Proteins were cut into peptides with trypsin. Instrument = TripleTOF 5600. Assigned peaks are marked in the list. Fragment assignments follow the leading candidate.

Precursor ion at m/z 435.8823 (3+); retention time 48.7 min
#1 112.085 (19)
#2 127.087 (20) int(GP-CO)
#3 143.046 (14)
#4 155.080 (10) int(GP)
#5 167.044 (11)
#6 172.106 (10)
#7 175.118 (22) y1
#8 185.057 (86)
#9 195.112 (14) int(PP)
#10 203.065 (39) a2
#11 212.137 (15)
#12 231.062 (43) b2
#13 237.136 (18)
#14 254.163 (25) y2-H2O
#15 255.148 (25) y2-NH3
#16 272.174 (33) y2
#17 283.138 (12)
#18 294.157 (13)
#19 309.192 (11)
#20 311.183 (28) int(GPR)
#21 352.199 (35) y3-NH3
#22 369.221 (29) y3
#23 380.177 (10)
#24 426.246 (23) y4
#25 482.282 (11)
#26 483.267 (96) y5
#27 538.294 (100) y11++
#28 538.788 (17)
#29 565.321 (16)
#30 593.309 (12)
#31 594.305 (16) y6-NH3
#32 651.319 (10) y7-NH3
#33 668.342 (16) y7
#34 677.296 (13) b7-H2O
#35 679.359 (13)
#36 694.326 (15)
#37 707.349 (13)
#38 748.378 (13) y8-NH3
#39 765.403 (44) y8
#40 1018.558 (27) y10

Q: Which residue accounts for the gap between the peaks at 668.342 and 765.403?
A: Spacing 97.061 -> proline (P), residue mass 97.053.

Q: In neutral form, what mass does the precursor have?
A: The neutral mass is 1304.625 Da, from (m/z − 1.00728) × 3.

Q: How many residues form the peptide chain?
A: Residues: 13.

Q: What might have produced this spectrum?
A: {"DDGPRPGQGGPPR": "firm"}

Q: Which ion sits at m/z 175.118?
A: The signal at m/z 175.118 is annotated y1: the last residue (R), charge 1+.

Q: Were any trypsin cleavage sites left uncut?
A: Count: 0.

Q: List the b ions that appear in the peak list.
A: b2.